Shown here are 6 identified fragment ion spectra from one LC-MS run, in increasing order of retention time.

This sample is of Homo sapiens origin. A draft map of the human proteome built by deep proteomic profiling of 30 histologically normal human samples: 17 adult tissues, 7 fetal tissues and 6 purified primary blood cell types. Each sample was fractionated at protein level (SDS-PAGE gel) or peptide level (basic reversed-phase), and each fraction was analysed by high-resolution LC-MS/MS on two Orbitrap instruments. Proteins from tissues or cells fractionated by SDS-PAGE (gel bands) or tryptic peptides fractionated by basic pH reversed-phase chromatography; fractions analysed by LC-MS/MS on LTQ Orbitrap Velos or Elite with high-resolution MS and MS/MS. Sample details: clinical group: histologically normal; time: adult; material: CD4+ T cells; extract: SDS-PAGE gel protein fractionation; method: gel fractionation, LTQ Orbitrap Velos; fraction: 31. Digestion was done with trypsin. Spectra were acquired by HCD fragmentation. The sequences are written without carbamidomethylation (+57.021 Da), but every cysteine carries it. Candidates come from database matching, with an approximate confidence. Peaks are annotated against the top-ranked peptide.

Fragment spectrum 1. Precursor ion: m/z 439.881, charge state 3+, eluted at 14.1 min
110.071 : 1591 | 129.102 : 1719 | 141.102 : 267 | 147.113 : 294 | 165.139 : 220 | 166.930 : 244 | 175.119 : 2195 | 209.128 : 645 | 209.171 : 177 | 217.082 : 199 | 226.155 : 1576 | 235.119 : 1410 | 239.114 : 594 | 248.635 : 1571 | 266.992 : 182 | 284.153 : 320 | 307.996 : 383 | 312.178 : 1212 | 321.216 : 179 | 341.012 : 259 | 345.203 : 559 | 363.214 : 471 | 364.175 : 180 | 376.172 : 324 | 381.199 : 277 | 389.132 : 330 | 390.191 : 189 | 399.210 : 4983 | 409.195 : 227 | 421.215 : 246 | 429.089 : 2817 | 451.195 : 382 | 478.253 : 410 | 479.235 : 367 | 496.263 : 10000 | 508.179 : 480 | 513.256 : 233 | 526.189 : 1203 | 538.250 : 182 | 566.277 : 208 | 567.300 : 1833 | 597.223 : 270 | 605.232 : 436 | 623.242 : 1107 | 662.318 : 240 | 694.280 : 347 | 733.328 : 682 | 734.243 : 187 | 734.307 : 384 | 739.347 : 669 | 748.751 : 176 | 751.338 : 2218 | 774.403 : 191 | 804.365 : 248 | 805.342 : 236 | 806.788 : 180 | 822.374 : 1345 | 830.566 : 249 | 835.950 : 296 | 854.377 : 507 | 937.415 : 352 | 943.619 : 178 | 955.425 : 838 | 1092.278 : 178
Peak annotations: y1 +R = 175.119, y2 +H = 312.178, y3 +S = 399.210, y4 +P = 496.263, y4(2+) = 248.635, y5 +A = 567.300, y5(2+) = 284.153, y7 +GD = 739.347, y8 +N(deam) = 854.377, y9 +T = 955.425, b2 +KP = 226.155, b3 +H = 363.214, b7 = 751.338, b7(2+) = 376.172, b8 +A = 822.374, y3-H2O = 381.199, y4-H2O = 478.253, y4-NH3 = 479.235, y9-H2O = 937.415, b2-NH3 = 209.128, b3-H2O = 345.203, b7-H2O = 733.328, b7-NH3 = 734.307, b8-H2O = 804.365, b8-NH3 = 805.342, int. TN(deam) = 217.082, int. PH = 235.119, int. HT = 239.114, int. TN(deam)GD = 389.132, int. PHTN(deam) = 451.195, int. PHTN(deam)GD = 623.242, imm(H) = 110.071
Putative peptide: KPHTN(deam)GDAPSHR
Assignment confidence: 0.99
Chemical formula: C54H84N20O19; Share of listed intensity explained: 76%; Neutral mass: 1316.621 Da; Residues whose order the peaks leave open: K1-P2, G6-D7

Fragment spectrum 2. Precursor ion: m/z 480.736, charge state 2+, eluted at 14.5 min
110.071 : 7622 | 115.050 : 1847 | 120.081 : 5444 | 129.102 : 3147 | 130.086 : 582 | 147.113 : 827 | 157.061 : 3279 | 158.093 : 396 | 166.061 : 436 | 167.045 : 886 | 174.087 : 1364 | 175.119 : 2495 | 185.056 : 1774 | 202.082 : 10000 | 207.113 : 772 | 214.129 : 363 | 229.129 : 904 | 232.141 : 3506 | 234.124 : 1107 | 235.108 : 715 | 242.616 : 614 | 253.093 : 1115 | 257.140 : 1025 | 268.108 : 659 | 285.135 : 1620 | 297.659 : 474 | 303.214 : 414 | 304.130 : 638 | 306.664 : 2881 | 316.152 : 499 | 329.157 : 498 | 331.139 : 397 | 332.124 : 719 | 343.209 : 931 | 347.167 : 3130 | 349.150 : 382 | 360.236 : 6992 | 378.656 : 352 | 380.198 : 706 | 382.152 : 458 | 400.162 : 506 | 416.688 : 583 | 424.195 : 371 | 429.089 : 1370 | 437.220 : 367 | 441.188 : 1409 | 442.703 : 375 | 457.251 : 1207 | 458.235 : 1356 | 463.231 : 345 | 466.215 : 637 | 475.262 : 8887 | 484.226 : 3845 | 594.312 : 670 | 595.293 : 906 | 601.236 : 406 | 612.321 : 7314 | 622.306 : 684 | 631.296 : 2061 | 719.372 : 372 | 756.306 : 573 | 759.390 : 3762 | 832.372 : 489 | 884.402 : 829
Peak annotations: y1 +K = 147.113, y2 +R = 303.214, y3 +G = 360.236, y4 +D = 475.262, y5 +H = 612.321, y5(2+) = 306.664, y6 +F = 759.390, y6(2+) = 380.198, y7(2+) +N = 437.220, b2 +SN = 202.082, b3 +F = 349.150, b5 +HD = 601.236, y1-H2O = 129.102, y1-NH3 = 130.086, y3-NH3 = 343.209, y4-H2O = 457.251, y4-NH3 = 458.235, y4-H2O(2+) = 229.129, y5-H2O = 594.312, y5-NH3 = 595.293, y5-H2O(2+) = 297.659, b2-NH3 = 185.056, b3-H2O = 331.139, b3-NH3 = 332.124, a2 = 174.087, int. GR = 214.129, int. HD = 253.093, int. FH-CO = 257.140, int. FH = 285.135, int. DGR = 329.157, int. FHD = 400.162, int. HDGR = 466.215, imm(H) = 110.071, imm(F) = 120.081
Putative peptide: SNFHDGRK
Assignment confidence: 0.99
Chemical formula: C40H61N15O13; Share of listed intensity explained: 68%; Neutral mass: 959.457 Da; Residues whose order the peaks leave open: none

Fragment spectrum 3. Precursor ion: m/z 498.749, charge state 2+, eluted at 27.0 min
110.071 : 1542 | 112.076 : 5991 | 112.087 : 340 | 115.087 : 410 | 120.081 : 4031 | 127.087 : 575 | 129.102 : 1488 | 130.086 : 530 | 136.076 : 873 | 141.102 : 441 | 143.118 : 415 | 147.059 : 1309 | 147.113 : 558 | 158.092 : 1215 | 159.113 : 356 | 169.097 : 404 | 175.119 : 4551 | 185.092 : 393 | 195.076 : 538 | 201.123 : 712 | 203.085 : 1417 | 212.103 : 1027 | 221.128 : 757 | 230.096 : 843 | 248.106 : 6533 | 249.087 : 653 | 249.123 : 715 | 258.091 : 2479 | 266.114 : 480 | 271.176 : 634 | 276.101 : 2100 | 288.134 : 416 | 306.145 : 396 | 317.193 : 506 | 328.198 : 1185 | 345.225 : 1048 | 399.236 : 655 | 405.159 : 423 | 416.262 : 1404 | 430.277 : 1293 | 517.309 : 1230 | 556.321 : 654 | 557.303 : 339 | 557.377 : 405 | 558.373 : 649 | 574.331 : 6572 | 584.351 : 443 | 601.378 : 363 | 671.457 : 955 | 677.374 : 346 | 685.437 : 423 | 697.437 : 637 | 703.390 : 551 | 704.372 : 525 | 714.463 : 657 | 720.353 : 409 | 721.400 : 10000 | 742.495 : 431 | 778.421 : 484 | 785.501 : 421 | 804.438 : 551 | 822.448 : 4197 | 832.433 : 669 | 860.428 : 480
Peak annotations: y1 +R = 175.119, y3 +GL = 345.225, y4 +A = 416.262, y5 +T = 517.309, y6 +G = 574.331, y7 +F = 721.400, y8 +T = 822.448, b2 +(carb)-MT = 276.101, y1-NH3 = 158.092, y2-NH3 = 271.176, y3-NH3 = 328.198, y4-NH3 = 399.236, y6-H2O = 556.321, y6-NH3 = 557.303, y7-H2O = 703.390, y7-NH3 = 704.372, y8-H2O = 804.438, b2-H2O = 258.091, b3-H2O = 405.159, a1 = 147.059, a2 = 248.106, int. TF-CO = 221.128, int. TF = 249.123, int. TFG-H2O = 288.134, int. TFG = 306.145, imm(R-NH3) = 112.087, imm(F) = 120.081
Putative peptide: (carb)-MTFGTAGLR
Assignment confidence: 0.99
Chemical formula: C42H69N13O13S; Share of listed intensity explained: 65%; Neutral mass: 995.483 Da; Residues whose order the peaks leave open: G7-L8

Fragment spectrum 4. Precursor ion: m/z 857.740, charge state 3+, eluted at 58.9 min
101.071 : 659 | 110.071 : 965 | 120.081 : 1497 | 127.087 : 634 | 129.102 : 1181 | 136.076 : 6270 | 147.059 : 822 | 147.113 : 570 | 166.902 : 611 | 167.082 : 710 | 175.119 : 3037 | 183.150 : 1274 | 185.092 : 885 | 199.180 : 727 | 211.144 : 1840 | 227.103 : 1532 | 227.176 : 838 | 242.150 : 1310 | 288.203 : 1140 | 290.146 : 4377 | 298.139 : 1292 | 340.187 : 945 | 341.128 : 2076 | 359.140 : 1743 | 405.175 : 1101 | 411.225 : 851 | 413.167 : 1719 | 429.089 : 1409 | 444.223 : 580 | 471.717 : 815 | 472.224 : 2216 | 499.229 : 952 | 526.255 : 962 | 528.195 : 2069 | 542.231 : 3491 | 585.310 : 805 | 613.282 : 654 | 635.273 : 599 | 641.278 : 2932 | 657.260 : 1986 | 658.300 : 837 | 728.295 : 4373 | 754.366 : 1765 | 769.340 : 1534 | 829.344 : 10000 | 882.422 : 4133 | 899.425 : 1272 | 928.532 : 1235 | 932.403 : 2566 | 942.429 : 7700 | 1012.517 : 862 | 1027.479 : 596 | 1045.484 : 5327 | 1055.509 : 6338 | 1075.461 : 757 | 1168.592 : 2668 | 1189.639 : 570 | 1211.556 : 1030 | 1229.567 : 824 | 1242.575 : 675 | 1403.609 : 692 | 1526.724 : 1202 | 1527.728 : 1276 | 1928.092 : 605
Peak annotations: y1 +R = 175.119, y2 +D = 290.146, y3 +D = 405.175, y4 +H = 542.231, y5 +D = 657.260, y6 +A = 728.295, y7 +T = 829.344, y8 +L = 942.429, y8(2+) = 471.717, y9 +L = 1055.509, y10 +L = 1168.592, b12 = 1403.609, a1 = 129.102, int. PS-H2O = 167.082, int. PS = 185.092, int. LL-CO = 199.180, int. PE = 227.103, int. LL = 227.176, int. IQ = 242.150, int. PEA = 298.139, int. PEAD = 413.167, int. PEADD = 528.195, int. PEADDI = 641.278, imm(Q) = 101.071, imm(H) = 110.071, imm(Y) = 136.076
Putative peptide: (carb)-LPEADDIQYPSMLLLTADHDDR
Assignment confidence: 0.90
Chemical formula: C110H171N29O40S; Share of listed intensity explained: 59%; Neutral mass: 2570.198 Da; Residues whose order the peaks leave open: L1-M12

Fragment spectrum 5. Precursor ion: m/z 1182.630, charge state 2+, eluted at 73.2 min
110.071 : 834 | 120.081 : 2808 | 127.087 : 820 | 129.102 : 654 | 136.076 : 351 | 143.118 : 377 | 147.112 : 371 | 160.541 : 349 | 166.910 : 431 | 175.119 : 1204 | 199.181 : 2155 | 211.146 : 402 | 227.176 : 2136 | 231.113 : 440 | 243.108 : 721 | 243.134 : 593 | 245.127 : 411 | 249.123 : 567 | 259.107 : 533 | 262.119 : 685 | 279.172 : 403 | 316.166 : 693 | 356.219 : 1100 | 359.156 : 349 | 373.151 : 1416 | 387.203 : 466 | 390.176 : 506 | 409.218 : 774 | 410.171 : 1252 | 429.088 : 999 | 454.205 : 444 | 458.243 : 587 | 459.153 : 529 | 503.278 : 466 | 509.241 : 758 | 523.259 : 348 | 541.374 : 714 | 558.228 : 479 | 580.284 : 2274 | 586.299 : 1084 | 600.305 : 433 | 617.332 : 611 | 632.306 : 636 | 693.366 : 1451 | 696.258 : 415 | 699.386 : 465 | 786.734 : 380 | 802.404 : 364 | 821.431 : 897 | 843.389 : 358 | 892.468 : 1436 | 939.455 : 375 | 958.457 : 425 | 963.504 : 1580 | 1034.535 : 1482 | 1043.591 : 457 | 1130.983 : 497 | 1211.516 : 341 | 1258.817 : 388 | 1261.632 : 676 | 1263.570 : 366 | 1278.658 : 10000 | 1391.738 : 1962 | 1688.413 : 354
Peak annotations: y1 +R = 175.119, y3 +SF = 409.218, y4 +N = 523.259, y5 +G = 580.284, y6 +I = 693.366, y7 +Q = 821.431, y8 +A = 892.468, y9 +A = 963.504, y10 +A = 1034.535, y12 +PF = 1278.658, y13 +L = 1391.738, b2 +LL = 227.176, b3 +E = 356.219, b4 +F = 503.278, b5 +N = 617.332, b7 +QG = 802.404, y12-NH3 = 1261.632, b5-NH3 = 600.305, a2 = 199.181, int. LP = 211.146, int. NQ = 243.108, int. LE = 243.134, int. PF = 245.127, int. FN = 262.119, int. PFA = 316.166, int. PFAA = 387.203, int. FNQ = 390.176, int. PFAAA = 458.243, int. PFAAAQ = 586.299, imm(F) = 120.081
Putative peptide: LLEFNQGK(carb)LPFAAAQIGNSFR
Assignment confidence: 0.99
Chemical formula: C108H166N30O30; Share of listed intensity explained: 69%; Neutral mass: 2363.245 Da; Residues whose order the peaks leave open: Q6-G7, P10-F11, S19-F20

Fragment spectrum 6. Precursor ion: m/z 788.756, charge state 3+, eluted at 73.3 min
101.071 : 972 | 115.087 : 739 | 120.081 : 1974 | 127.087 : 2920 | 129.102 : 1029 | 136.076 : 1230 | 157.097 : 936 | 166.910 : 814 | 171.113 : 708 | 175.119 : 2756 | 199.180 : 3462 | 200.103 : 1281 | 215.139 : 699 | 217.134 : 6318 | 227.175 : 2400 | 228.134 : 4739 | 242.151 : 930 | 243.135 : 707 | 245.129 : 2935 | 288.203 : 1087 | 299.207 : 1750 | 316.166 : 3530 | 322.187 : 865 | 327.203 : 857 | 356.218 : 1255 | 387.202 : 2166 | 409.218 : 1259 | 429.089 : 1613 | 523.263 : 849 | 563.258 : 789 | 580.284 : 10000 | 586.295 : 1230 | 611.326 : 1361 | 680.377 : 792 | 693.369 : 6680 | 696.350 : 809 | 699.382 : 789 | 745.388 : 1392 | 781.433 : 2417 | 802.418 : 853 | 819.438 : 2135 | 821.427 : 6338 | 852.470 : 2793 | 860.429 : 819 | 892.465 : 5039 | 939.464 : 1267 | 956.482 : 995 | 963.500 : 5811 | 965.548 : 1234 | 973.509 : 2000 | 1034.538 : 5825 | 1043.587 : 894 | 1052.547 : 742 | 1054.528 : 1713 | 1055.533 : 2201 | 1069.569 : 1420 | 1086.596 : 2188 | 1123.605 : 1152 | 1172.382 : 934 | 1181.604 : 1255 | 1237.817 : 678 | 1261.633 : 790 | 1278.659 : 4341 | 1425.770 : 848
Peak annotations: y1 +R = 175.119, y2 +F = 322.187, y3 +S = 409.218, y4 +N = 523.263, y5 +G = 580.284, y6 +I = 693.369, y7 +Q = 821.427, y8 +A = 892.465, y9 +A = 963.500, y10 +A = 1034.538, y11 +F = 1181.604, y12 +P = 1278.659, b2 +LL = 227.175, b3 +E = 356.218, b6 +FNQ = 745.388, b8 +GK(carb) = 973.509, b9 +L = 1086.596, y5-NH3 = 563.258, y12-NH3 = 1261.633, b8-NH3 = 956.482, b9-NH3 = 1069.569, a2 = 199.180, int. IG = 171.113, int. AQ = 200.103, int. LE-CO = 215.139, int. PF-CO = 217.134, int. QI = 242.151, int. LE = 243.135, int. PF = 245.129, int. PFA = 316.166, int. PFAA = 387.202, int. PFAAAQ = 586.295, imm(Q) = 101.071, imm(F) = 120.081
Putative peptide: LLEFNQGK(carb)LPFAAAQIGNSFR
Assignment confidence: 0.98
Chemical formula: C108H166N30O30; Share of listed intensity explained: 68%; Neutral mass: 2363.246 Da; Residues whose order the peaks leave open: F4-Q6, G7-K8